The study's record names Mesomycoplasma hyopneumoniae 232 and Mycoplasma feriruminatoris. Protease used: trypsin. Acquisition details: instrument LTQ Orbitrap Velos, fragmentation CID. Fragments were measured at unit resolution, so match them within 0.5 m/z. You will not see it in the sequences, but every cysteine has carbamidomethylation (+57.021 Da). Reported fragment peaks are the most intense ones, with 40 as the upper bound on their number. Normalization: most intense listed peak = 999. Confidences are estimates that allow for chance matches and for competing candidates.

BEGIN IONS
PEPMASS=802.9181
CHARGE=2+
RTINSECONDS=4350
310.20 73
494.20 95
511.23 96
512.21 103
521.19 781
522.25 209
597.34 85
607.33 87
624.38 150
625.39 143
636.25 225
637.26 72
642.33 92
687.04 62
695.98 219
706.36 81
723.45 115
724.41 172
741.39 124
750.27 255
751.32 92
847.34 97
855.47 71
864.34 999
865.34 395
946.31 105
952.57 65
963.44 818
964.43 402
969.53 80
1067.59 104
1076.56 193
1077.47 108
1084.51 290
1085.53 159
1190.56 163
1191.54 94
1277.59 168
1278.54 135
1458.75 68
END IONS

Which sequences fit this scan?
- LTLSNLVNNDPNYK, probability 99%

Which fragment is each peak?
y4 521.19
y5 636.25
y6 750.27
y7 864.34
y8 963.44
y9 1076.56
y10 1190.56
y11 1277.59
y12++ 695.98
b6 642.33
b7 741.39
b8 855.47
b9 969.53
b10 1084.51
b13 1458.75
y7-NH3 847.34
y8-NH3 946.31
y12-H2O++ 687.04
b5-H2O 511.23
b5-NH3 512.21
b6-H2O 624.38
b7-H2O 723.45
b7-NH3 724.41
b9-NH3 952.57
b10-NH3 1067.59
y4 isotope 522.25
y5 isotope 637.26
y6 isotope 751.32
y7 isotope 865.34
y8 isotope 964.43
y9 isotope 1077.47
b10 isotope 1085.53
y10 isotope 1191.54
y11 isotope 1278.54

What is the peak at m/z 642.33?
The ion b6 gives the peak at m/z 642.33; it corresponds to the first 6 residues (LTLSNL), charge 1+.

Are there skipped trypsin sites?
It has none.

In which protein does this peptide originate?
Uncharacterized protein (mhp493, Q600G2, Mesomycoplasma hyopneumoniae), residues 1303 to 1316.

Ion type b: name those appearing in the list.
b6, b7, b8, b9, b10 and b13.